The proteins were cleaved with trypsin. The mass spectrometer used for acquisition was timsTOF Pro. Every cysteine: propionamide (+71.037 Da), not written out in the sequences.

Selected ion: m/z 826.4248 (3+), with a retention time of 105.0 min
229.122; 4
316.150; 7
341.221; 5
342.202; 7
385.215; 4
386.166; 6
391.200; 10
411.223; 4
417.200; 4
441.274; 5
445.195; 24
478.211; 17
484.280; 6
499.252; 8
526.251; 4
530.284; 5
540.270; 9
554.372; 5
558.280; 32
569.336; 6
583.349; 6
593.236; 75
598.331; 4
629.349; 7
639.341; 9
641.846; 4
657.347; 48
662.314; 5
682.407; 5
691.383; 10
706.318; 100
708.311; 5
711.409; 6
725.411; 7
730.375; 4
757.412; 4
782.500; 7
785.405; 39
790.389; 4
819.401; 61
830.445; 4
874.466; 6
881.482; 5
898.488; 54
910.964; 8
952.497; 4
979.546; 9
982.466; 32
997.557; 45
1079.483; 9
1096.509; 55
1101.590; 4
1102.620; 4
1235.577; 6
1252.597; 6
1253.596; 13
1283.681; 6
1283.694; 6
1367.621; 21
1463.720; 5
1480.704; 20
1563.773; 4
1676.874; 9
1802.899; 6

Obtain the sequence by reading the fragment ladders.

The precursor sits at m/z 826.4248 with charge 3+, so the neutral mass is 2476.253 Da.

y series | from C-terminus | start H2O + H+ (19.018):
y? 478.211: +459.193 = a gap that this step does not resolve
y? 593.236: +115.025 = D
y? 706.318: +113.082 = L/I
y? 819.401: +113.083 = L/I
y? 982.466: +163.065 = Y
y? 1096.509: +114.043 = N
y? 1252.597: +156.088 = a gap (could be R, or G + V, in either order)
y? 1367.621: +115.024 = D
y? 1480.704: +113.083 = L/I
From the last y ion up to MH+: 996.56 = a gap that this step does not resolve

For the b series, read from the N-terminus and start from a proton (1.007):
b? 316.150: +315.143 = a gap that this step does not resolve
b? 445.195: +129.045 = E
b? 558.280: +113.085 = L/I
b? 657.347: +99.067 = V
b? 785.405: +128.058 = Q
b? 898.488: +113.083 = L/I
b? 997.557: +99.069 = V

Together the steps give [315.143 Da]ELVQLVLD[156.088 Da]NYLLD[459.193 Da], with each open stretch written as its mass. L = Leu or Ile.

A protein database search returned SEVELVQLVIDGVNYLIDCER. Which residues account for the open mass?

315.143: SEV, 315.143 by calculation
156.088: GV, 156.090 by calculation
459.193: C[Propionamide]ER, 459.190 by calculation
Its calculated mass is 2476.252 Da, and the precursor gives 2476.253.

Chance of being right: 99%
Interpreted peaks: 316.150 b3; 341.221 int LVQ; 342.202 int VEL; 386.166 int DGVN; 391.200 int NYL; 417.200 a4; 441.274 int VELV; 445.195 b4; 478.211 y3; 530.284 a5; 540.270 b5-H2O; 558.280 b5; 593.236 y4; 629.349 a6; 639.341 b6-H2O; 657.347 b6; 706.318 y5; 757.412 a7; 785.405 b7; 790.389 y13^2; 819.401 y6; 898.488 b8; 910.964 y15^2; 979.546 b9-H2O; 982.466 y7; 997.557 b9; 1079.483 y8-NH3; 1096.509 y8; 1235.577 y10-NH3; 1252.597 y10; 1367.621 y11; 1480.704 y12; 1802.899 y15-H2O